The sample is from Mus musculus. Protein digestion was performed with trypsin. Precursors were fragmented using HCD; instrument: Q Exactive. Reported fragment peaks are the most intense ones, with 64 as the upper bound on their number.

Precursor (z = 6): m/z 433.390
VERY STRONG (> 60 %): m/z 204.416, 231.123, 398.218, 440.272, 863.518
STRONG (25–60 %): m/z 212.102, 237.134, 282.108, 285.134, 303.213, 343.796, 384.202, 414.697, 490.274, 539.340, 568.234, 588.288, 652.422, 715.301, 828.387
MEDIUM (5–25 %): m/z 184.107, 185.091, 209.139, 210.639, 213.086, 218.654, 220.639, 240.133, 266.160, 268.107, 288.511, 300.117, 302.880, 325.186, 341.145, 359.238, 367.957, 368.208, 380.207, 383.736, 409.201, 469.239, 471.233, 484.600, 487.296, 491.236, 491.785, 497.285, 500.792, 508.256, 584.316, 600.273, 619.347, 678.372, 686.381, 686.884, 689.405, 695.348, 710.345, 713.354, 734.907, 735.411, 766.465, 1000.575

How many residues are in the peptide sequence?
The peptide has 22 residues.

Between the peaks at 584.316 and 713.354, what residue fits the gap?
The match is glutamate (E): gap 129.038, residue mass 129.043.

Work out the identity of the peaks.
y7 = 863.518, y3 = 440.272, b3 = 398.218, int. FH = 285.134, int. PN = 212.102, y4 = 539.340, b7 = 828.387, y5 = 652.422, b7++ = 414.697, y12+++ = 490.274, int. HV = 237.134, int. FHV = 384.202, int. DPS-H2O = 282.108, y2 = 303.213, y6 = 766.465, int. DPS = 300.117, b4 = 497.285, y12++ isotope = 735.411, int. KH = 266.160, int. PS = 185.091, y11++ isotope = 686.884, y11++ = 686.381, y8 = 1000.575, y8++ = 500.792, y12++ = 734.907, int. PNE = 341.145, y6++ = 383.736, int. HV-CO = 209.139, int. PNL = 325.186, y3++ = 220.639, int. FHVS = 471.233, b6 = 713.354, y7+++ = 288.511, b5 = 584.316, int. PN-CO = 184.107, b6-H2O = 695.348, b3-H2O = 380.207, int. DP = 213.086, int. PNEK = 469.239, int. PNLVHK = 689.405

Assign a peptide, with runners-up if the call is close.
LFHVSEDPSDPNEKHPNLVHKR [0.99]

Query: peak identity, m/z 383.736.
m/z 383.736 is due to y6++, that is, the last 6 residues (NLVHKR), charge 2+.

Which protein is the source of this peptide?
Glycogen debranching enzyme (Agl, F8VPN4), residues 1338 to 1359.

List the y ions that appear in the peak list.
y2, y3, y4, y5, y6, y7, y8, y11 and y12.

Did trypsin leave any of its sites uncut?
Total missed: 2 (after K14 and K21).